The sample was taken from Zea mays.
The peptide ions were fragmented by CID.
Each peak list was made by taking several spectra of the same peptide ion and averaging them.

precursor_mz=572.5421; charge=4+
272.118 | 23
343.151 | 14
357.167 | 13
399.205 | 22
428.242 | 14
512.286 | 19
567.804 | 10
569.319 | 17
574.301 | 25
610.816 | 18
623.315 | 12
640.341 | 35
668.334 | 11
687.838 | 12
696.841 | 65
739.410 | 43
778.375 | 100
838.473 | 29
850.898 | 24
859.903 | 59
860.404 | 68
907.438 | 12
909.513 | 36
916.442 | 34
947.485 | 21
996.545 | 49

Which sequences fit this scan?
LAGDVLYYGDSHSAVVQLHSR (confidence 0.99)

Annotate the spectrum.
y3+ 399.21
y4+ 512.29
y5+ 640.34
y6+ 739.41
y7+ 838.47
y8+ 909.51
y9+ 996.55
y11++ 610.82
y12++ 668.33
y13++ 696.84
y14++ 778.38
y15++ 859.90
y16++ 916.44
b4+ 357.17
b6+ 569.32
y5-NH3+ 623.32
y13-H2O++ 687.84
y15-H2O++ 850.90
y16-H2O++ 907.44
internal GDV 272.12
internal AGDV 343.15
y15++ 13C 860.40

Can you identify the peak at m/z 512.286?
That peak, m/z 512.286, is y4+: the last 4 residues (LHSR), charge 1+.

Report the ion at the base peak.
What appears at m/z 778.375 is y14++, namely the last 14 residues (YGDSHSAVVQLHSR), charge 2+.